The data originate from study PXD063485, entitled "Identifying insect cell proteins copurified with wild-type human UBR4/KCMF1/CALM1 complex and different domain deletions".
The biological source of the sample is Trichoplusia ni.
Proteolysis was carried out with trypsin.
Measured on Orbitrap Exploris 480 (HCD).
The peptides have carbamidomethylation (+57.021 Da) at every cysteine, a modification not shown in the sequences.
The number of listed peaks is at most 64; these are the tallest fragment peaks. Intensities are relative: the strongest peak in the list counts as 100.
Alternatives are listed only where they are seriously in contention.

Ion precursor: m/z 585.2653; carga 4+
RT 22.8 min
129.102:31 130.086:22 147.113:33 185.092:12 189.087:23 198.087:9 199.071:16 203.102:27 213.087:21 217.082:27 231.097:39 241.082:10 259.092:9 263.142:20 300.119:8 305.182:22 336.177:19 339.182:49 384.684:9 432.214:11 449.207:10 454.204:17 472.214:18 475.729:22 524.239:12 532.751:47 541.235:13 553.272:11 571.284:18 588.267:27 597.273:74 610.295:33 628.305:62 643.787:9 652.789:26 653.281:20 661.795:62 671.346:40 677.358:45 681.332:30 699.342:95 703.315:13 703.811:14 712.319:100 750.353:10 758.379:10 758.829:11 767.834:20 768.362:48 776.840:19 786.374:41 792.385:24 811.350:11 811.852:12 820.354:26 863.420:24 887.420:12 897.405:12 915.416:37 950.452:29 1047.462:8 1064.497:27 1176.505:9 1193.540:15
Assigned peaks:
147.11 y1 +K
305.18 y3 +SA
677.36 y6 +TRD
339.18 y6(2+)
792.39 y7 +D
863.42 y8 +A
432.21 y8(2+)
950.45 y9 +S
475.73 y9(2+)
1064.50 y10 +N
532.75 y10(2+)
1193.54 y11 +E
597.27 y11(2+)
661.80 y12(2+) +E
712.32 y13(2+) +T
776.84 y14(2+) +E
820.35 y15(2+) +S
472.21 b4
571.28 b5 +V
628.31 b6 +G
699.34 b7 +A
786.37 b8 +S
915.42 b9 +E
129.10 y1-H2O
130.09 y1-NH3
1047.46 y10-NH3
524.24 y10-NH3(2+)
1176.51 y11-NH3
588.27 y11-H2O(2+)
652.79 y12-H2O(2+)
653.28 y12-NH3(2+)
703.32 y13-H2O(2+)
703.81 y13-NH3(2+)
767.83 y14-H2O(2+)
811.35 y15-H2O(2+)
454.20 b4-H2O
553.27 b5-H2O
610.30 b6-H2O
681.33 b7-H2O
768.36 b8-H2O
384.68 b8-H2O(2+)
897.41 b9-H2O
449.21 b9-H2O(2+)
671.35 a7
758.38 a8
887.42 a9
189.09 internal-SE-CO
199.07 internal-SE-H2O
203.10 internal-ET-CO
213.09 internal-ET-H2O
217.08 internal-SE
231.10 internal-ET
241.08 internal-EE-H2O
259.09 internal-EE
811.85 y15-H2O(2+) 13C
Candidates, best first:
  EARDVGASETEENSADTRDSAK, firm, 99%
Formula: C90H148N30O43
Mass error: +0.2 ppm
Share of listed intensity explained: 93%
Backbone bonds with an ion: 15 of 21